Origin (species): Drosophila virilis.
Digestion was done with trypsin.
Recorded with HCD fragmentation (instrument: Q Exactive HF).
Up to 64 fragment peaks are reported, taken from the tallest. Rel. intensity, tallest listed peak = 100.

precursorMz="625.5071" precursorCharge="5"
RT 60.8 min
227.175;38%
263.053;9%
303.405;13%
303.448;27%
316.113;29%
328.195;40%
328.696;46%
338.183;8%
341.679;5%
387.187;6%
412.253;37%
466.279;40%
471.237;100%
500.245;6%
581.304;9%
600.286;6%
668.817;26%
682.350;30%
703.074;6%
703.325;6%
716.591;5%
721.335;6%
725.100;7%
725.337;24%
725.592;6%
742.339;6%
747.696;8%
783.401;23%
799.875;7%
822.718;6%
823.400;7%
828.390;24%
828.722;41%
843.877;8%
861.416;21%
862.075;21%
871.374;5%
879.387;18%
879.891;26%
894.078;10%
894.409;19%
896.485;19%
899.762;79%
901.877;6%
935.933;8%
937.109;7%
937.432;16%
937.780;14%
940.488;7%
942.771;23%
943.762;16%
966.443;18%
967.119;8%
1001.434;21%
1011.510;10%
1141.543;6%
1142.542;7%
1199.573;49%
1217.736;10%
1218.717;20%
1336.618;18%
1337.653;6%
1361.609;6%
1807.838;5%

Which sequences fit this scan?
LIAEDVQDRNVLC[Carbamidomethyl]NFHGMDLTTDKYR [firm, 99%]

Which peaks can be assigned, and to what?
227.175: b2
316.113: internal-AED
338.183: y2
341.679: y5++
466.279: y3
581.304: y4
600.286: y10++
668.817: y11++
682.350: y5
783.401: y6
828.390: y20+++
828.722: y20+++ isotope
861.416: y21+++
879.387: y14++
879.891: y14++ isotope
896.485: y7
899.762: y22+++
935.933: y15++
942.771: y23+++
966.443: y24+++
1011.510: y8
1142.542: y9
1199.573: y10
1336.618: y11

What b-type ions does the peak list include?
b2.

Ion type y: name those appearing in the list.
y2, y3, y4, y5, y6, y7, y8, y9, y10, y11, y14, y15, y20, y21, y22, y23 and y24.

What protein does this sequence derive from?
Small ribosomal subunit protein eS1 (RpS3A, B4MEW8), residues 89 to 114.